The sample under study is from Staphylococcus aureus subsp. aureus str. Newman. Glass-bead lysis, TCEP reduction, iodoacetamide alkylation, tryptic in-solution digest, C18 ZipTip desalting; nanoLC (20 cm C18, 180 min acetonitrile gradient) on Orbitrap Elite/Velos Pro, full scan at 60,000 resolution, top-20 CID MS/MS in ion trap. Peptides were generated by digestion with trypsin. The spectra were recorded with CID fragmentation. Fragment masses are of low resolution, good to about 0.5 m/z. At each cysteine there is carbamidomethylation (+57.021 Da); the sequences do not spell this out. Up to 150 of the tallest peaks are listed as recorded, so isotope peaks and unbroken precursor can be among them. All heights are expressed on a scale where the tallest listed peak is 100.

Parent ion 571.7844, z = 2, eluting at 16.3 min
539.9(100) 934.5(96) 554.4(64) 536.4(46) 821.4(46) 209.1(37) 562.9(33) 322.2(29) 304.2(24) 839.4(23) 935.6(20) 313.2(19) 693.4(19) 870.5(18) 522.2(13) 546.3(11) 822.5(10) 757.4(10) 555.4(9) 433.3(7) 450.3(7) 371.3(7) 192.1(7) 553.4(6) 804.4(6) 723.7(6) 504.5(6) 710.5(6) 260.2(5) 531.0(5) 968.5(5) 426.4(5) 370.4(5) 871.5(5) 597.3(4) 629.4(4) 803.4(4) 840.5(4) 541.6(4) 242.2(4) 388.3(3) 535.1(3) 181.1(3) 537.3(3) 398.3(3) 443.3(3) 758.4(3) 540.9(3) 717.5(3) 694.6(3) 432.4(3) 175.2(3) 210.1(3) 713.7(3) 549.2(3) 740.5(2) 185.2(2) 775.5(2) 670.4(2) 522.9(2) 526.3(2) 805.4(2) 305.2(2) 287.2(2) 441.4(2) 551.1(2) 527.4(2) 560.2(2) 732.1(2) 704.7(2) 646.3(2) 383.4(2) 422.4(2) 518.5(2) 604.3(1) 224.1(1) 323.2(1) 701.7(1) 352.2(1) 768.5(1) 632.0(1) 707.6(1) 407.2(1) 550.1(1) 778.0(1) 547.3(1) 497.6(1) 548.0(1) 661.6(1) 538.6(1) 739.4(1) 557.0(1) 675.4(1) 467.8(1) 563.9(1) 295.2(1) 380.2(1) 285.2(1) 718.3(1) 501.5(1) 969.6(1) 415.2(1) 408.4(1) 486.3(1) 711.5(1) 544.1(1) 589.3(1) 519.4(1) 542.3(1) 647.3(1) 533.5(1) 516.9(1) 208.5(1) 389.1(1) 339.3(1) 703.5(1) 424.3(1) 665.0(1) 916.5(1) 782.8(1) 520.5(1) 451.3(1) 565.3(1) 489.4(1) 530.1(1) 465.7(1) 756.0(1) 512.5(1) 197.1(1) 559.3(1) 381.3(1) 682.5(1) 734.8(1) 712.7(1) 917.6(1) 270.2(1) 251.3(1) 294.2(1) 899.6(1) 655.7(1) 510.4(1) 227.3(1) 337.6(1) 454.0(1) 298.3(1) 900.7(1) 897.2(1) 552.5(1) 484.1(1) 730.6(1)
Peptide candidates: {"AHLQM[+15.9949]LEER": 0.99}
Elemental formula: C47H79N15O16S
Precursor mass error: -0.7 ppm
Share of listed intensity explained: 50%
Cleavages seen: 8 of 8
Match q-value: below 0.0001
Source protein: Threonine--tRNA ligase (thrS, A6QHL6)
Position in protein: 230-238
Residues the ladder does not order: none
Assignments: [(175.2, "y1"), (181.1, "a2"), (209.1, "b2"), (304.2, "y2 or b3-H2O"), (322.2, "b3"), (450.3, "b4"), (451.3, "b4+i"), (536.4, "y8^2"), (546.3, "y4"), (547.3, "y4+i"), (562.9, "precursor-H2O^2"), (597.3, "b5"), (693.4, "y5"), (694.6, "y5+i"), (710.5, "b6"), (711.5, "b6+i"), (803.4, "y6-H2O"), (804.4, "y6-NH3"), (805.4, "y6-NH3+i"), (821.4, "y6"), (822.5, "y6+i"), (839.4, "b7"), (840.5, "b7+i"), (934.5, "y7"), (935.6, "y7+i"), (968.5, "b8"), (969.6, "b8+i")]